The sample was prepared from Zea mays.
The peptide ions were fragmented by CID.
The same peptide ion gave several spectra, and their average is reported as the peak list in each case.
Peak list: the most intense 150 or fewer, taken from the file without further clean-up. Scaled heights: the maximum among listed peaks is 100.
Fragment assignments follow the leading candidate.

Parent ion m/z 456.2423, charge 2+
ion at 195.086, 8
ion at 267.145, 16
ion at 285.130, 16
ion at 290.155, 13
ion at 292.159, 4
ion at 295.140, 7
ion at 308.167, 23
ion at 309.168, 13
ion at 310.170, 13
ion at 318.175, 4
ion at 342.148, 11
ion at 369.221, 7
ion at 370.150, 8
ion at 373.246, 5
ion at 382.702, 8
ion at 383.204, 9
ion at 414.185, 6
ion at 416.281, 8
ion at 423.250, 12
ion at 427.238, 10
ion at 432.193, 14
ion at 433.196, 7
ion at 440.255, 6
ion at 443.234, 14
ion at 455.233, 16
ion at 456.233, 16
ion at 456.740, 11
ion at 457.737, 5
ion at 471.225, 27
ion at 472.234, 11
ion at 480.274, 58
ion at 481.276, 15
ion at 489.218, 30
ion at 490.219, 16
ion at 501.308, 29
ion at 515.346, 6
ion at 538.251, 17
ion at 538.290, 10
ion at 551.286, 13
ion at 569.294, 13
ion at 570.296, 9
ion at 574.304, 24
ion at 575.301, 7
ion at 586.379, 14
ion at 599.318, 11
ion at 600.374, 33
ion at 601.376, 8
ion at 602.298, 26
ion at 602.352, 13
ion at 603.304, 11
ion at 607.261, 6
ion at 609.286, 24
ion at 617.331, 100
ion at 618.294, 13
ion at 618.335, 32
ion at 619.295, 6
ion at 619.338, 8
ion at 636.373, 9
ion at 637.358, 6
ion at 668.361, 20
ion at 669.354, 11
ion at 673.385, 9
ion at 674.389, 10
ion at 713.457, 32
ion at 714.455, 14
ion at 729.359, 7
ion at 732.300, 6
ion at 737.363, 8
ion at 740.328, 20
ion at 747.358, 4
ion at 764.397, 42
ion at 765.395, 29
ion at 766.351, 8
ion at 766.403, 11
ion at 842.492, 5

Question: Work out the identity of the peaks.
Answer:
mz,ion
423.25,y3 +LYK
480.27,y4 +G
617.33,y5 +H
764.40,y6 +F
382.70,y6++
295.14,b2 +FF
432.19,b3 +H
489.22,b4 +G
602.30,b5 +L
292.16,y2-H2O
414.19,b3-H2O
747.36,b6-H2O
267.15,a2
574.30,a5
456.23,precursor++
195.09,internal HG
285.13,internal FH
308.17,internal HGL
342.15,internal FHG
455.23,internal FHGL
471.23,internal HGLY
433.20,b3 13C
456.74,precursor++ 13C
472.23,internal HGLY 13C
481.28,y4 13C
490.22,b4 13C
575.30,a5 13C
603.30,b5 13C
618.34,y5 13C
619.34,y5 13C2
765.40,y6 13C
766.40,y6 13C2

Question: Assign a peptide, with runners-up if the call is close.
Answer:
1. FFHGLYK, 0.99

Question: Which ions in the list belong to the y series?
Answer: y3, y4, y5 and y6.